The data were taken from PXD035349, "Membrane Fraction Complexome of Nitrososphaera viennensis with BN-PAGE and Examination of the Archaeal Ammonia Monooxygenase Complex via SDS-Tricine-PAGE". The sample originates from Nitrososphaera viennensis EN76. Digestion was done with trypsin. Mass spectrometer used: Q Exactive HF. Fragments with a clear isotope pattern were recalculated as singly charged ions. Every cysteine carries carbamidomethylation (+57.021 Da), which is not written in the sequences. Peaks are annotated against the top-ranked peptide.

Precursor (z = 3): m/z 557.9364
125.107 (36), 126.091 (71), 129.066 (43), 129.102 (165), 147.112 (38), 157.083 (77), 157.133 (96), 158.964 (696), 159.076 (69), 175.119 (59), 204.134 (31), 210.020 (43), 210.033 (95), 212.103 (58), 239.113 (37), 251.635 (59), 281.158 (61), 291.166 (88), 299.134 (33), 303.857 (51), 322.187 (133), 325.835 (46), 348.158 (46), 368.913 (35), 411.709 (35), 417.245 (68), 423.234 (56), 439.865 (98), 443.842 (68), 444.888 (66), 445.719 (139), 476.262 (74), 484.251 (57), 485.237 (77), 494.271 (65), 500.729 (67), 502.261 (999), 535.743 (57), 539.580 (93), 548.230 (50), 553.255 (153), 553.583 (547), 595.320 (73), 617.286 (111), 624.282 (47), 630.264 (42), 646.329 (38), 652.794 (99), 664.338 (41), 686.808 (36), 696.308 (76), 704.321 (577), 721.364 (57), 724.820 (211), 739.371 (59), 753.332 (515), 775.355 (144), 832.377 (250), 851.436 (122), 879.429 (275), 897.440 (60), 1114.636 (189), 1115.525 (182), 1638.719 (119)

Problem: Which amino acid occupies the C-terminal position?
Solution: K = lysine.

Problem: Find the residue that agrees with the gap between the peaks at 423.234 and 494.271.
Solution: Delta = 71.037; match: alanine (A) (residue mass 71.037).

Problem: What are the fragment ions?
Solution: 502.261 -> y5; 704.321 -> y7; 879.429 -> b10-H2O; 832.377 -> y9; 129.102 -> y1-H2O; 775.355 -> y8; 322.187 -> b3; 617.286 -> y6; 157.133 -> a2; 291.166 -> y3; 485.237 -> y5-NH3; 476.262 -> b5-H2O; 595.320 -> b6; 159.076 -> internal-GT; 494.271 -> b5; 897.440 -> b10; 251.635 -> y5++; 739.371 -> b8; 212.103 -> internal-PN; 721.364 -> b8-H2O; 484.251 -> y5-H2O; 423.234 -> b4; 129.066 -> internal-GA; 664.338 -> b7-H2O; 147.112 -> y1; 239.113 -> internal-HT; 411.709 -> b9-H2O++; 299.134 -> internal-PNS; 204.134 -> y2

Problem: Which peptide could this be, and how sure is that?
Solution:
1. AIHTATSGTGASDPNSGK, 99%